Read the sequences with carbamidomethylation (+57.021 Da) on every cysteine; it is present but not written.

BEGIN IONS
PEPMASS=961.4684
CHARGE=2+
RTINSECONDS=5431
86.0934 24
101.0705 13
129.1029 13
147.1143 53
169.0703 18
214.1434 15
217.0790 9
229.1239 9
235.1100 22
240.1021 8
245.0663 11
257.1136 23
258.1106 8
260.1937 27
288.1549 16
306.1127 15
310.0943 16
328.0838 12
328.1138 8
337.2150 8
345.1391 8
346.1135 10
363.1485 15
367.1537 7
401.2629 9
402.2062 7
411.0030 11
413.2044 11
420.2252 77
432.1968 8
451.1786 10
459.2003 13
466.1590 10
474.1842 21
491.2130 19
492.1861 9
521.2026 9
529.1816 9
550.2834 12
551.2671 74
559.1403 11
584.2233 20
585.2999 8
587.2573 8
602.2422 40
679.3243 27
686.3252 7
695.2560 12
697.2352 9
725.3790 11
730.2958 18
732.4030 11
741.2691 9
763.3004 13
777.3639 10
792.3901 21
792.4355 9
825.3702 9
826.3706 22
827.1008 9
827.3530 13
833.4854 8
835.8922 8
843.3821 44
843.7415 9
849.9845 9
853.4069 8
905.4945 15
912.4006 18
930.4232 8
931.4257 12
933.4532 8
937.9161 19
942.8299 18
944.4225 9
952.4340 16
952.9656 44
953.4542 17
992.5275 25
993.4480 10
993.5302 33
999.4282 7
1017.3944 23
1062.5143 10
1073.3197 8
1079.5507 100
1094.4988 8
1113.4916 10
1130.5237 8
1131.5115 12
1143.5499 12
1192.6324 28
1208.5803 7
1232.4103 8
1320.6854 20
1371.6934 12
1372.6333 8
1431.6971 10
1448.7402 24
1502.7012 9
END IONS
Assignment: TDEQQQLSSLLQMCLK
How sure: 0.99
Mods: only the fixed ones | Matched intensity: 52% | Protein match: DUF4352 domain-containing protein (HFX_0588, I3R253) | Measured neutral mass: 1920.922 Da | Residues the ladder does not order: T1-D2, E3-Q4
What each peak is:
  86.0934 imm. L/I
  101.0705 imm. Q
  129.1029 y1-H2O+
  147.1143 y1+
  217.0790 b2+
  260.1937 y2+
  288.1549 int(LSS)
  328.1138 b3-H2O+
  420.2252 y3+
  474.1842 b4+
  551.2671 y4+
  584.2233 b5-H2O+
  602.2422 b5+
  679.3243 y5+
  730.2958 b6+
  825.3702 b7-H2O+
  826.3706 b7-NH3+
  843.3821 b7+
  905.4945 y7+
  912.4006 b8-H2O+
  930.4232 b8+
  952.9656 prec-NH3++
  992.5275 y8+
  999.4282 b9-H2O+
  1062.5143 y9-NH3+
  1079.5507 y9+
  1113.4916 b10-NH3+
  1130.5237 b10+
  1192.6324 y10+
  1320.6854 y11+
  1371.6934 b12+
  1448.7402 y12+
  1502.7012 b13+

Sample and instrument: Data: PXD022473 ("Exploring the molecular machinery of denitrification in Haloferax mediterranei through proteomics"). Derived from Haloferax mediterranei ATCC 33500. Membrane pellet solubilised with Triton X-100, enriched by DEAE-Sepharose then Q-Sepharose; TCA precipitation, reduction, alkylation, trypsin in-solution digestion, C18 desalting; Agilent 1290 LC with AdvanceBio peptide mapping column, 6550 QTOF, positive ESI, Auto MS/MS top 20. Experimental condition: strain: R-4 (ATCC 33500); material: membrane fraction (detergent micelles); genotype: wild type; treatment: anaerobic with 50 mM nitrate (denitrifying); time: 6 days anaerobic incubation; medium: 20% salt water with 0.5% yeast extract; extract: Triton X-100 solubilised membrane proteins; method: reversed-phase peptide LC, positive ESI QTOF, Auto MS/MS. Digestion enzyme: trypsin. Fragmentation technique: CID.